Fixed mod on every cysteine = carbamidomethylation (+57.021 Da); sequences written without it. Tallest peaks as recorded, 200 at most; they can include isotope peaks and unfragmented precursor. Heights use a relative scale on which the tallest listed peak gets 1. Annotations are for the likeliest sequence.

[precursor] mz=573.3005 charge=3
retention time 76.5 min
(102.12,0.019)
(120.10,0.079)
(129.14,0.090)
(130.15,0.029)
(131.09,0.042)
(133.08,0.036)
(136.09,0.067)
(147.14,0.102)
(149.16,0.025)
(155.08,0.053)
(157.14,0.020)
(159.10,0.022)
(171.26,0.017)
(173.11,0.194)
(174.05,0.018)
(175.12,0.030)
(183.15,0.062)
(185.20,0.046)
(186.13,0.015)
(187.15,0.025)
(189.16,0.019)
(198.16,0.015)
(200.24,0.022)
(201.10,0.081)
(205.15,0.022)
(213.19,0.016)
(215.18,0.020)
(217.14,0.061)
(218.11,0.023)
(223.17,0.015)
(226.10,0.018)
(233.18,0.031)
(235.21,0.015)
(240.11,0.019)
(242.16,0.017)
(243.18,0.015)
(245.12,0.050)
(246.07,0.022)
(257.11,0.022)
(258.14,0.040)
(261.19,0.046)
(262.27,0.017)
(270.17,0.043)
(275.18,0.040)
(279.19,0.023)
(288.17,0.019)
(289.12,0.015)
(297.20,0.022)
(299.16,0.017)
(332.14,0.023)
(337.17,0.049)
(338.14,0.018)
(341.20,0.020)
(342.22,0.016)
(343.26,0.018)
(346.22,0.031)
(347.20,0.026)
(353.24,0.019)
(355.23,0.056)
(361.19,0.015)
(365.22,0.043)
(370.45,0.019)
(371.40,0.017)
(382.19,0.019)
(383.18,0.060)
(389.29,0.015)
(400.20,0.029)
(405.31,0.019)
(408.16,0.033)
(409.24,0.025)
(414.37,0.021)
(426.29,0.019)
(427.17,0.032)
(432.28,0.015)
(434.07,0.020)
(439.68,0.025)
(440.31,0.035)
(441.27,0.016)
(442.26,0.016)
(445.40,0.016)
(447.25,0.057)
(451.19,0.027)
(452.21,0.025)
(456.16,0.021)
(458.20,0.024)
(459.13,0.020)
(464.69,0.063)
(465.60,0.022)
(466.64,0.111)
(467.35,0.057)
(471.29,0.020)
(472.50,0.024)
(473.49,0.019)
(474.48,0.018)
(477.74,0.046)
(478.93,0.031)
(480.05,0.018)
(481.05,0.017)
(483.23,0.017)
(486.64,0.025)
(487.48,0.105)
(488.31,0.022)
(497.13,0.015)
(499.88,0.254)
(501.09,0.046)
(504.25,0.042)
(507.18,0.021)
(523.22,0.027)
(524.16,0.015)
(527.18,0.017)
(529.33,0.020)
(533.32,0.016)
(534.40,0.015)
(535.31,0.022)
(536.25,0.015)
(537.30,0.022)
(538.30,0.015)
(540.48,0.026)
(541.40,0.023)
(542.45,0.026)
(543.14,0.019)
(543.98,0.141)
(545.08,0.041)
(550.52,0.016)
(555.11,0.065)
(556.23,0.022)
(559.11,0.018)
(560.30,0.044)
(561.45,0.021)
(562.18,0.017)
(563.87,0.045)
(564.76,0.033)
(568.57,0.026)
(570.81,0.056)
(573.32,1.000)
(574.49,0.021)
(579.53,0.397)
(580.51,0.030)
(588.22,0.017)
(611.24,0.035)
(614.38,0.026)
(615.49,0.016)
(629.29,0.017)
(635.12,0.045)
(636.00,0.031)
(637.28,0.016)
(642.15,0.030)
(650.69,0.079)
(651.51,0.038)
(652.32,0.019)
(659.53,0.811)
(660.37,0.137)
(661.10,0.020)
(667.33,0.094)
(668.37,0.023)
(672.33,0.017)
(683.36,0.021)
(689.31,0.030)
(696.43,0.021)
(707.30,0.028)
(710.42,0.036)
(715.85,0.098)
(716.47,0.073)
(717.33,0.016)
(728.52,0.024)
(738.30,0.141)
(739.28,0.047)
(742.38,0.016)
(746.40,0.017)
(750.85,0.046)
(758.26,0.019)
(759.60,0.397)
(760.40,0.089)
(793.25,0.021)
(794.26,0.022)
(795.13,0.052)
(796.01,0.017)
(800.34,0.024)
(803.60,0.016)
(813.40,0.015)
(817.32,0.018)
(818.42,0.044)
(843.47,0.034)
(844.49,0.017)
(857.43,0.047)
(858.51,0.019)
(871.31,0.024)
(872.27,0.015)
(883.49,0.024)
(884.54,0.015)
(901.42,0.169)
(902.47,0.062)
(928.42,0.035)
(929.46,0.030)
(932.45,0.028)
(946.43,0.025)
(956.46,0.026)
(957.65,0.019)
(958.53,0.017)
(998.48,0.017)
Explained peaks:
* 147.14 = y1 +K
* 275.18 = y2 +Q
* 346.22 = y3 +A
* 447.25 = y4 +T
* 487.48 = y8++
* 543.98 = y9++ +L
* 579.53 = y10++ +A
* 659.53 = y11++ +C
* 715.85 = y12++ +L
* 759.60 = y13++ +S
* 201.10 = b2 +EA
* 288.17 = b3 +S
* 901.42 = b8
* 129.14 = y1-H2O
* 173.11 = a2
* 902.47 = b8 13C
Peptide: EASLCALRQEITAQK (secure, 99%)
Calculated mass: 1716.8829 Da; Intensity explained: 30%; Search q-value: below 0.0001; From protein: Nuclear valosin-containing protein-like (Nvl, Q9DBY8); Location: 798-812; Species: Mus musculus; Precursor neutral mass: 1716.880 Da; Order not shown by the fragments: E1-A2, Q9-I11

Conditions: Material from Mus musculus was analysed. Recorded for this sample: material: foetal testis; time: embryonic day 16.5; genotype: wild type; treatment: benzonase; extract: anti-HA immunoprecipitation. Digestion was done with trypsin. The measurements used Orbitrap Fusion Lumos as the mass spectrometer and HCD for fragmentation. Fragments were measured at unit resolution, so match them within 0.5 m/z.